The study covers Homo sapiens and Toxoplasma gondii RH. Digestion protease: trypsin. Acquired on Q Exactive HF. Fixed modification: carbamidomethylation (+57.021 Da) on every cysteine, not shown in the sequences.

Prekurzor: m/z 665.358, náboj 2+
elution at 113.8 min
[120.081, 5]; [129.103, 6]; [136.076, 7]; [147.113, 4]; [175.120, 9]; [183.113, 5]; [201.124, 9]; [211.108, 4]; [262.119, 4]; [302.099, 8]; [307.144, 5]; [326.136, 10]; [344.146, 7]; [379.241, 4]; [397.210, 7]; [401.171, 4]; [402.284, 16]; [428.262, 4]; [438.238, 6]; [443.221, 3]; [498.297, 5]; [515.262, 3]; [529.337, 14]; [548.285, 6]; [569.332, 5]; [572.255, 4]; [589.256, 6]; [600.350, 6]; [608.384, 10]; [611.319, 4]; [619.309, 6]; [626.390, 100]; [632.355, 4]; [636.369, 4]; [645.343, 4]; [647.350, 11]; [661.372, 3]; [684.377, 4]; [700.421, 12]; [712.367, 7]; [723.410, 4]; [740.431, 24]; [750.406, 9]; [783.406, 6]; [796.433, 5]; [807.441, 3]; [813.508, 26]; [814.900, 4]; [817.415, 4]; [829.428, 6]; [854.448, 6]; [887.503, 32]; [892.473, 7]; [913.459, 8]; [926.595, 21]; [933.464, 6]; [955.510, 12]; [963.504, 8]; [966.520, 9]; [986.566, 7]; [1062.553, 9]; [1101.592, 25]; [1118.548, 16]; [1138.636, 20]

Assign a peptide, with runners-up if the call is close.
EVDVFNPPLATK
Match probability: 99%

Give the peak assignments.
ion	m/z
y6	626.39
y8	887.50
y10	1101.59
y7	740.43
y5	529.34
b3-H2O	326.14
y6-H2O	608.38
a2	201.12
y9	986.57
b3	344.15
y1-H2O	129.10
imm F	120.08
y7-NH3	723.41
y1	147.11
b2-H2O	211.11
internal FN	262.12
b4	443.22